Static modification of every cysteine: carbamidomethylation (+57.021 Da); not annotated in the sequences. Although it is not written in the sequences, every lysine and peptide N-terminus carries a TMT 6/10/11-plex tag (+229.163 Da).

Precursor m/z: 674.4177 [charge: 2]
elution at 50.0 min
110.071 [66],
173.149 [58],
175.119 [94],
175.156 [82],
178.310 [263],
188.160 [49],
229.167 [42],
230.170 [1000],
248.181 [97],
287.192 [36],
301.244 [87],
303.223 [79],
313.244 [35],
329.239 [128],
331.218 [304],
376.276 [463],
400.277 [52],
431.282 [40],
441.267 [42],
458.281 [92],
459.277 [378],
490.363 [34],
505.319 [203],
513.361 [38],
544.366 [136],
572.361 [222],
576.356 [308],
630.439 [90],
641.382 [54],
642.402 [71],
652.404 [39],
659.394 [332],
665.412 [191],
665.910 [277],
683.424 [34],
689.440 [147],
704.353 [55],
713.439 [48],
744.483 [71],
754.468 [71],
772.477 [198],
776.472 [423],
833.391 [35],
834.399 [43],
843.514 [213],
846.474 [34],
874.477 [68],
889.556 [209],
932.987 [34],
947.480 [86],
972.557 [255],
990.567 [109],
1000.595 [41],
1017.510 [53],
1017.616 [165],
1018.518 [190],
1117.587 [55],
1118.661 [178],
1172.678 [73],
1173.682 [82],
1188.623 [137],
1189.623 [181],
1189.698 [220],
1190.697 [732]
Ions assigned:
ion	m/z
intact tag	230.170
y1	376.276
y5	776.472
b2	459.277
b4	659.394
y3	576.356
b1	331.218
precursor-H2O^2 isotope	665.910
b7	972.557
b3	572.361
b6	843.514
y6	889.556
y2	505.319
b5	772.477
precursor-H2O^2	665.412
y7	1017.616
y4	689.440
a3	544.366
a1	303.223
a5	744.483
b5-H2O	754.468
b4-H2O	641.382
b2-H2O	441.267
y7-NH3	1000.595
a2	431.282
Likeliest peptide: TQLSLAEK
Match confidence: 99%
Calculated mass: 1346.8175 Da
Mass error: +2.5 ppm
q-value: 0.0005
Precursor neutral mass: 1346.821 Da
Residues the ladder does not order: none
Likely also present: VALEACVQAR, 2+, precursor 673.38. Ions: y1 175.119, b2 400.277, b3 513.361, b4 642.402, y6 704.353, b5 713.439, y7 833.391, y9 1017.510

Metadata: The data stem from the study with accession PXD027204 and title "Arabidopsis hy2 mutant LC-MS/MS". The sample was prepared from Arabidopsis thaliana. Experimental condition: strain: Col-4; material: seedlings; genotype: wild type; medium: half-strength Murashige and Skoog, 1% sucrose, agar; fraction: 5. Protease used: trypsin. Acquired on Orbitrap Fusion Lumos with HCD.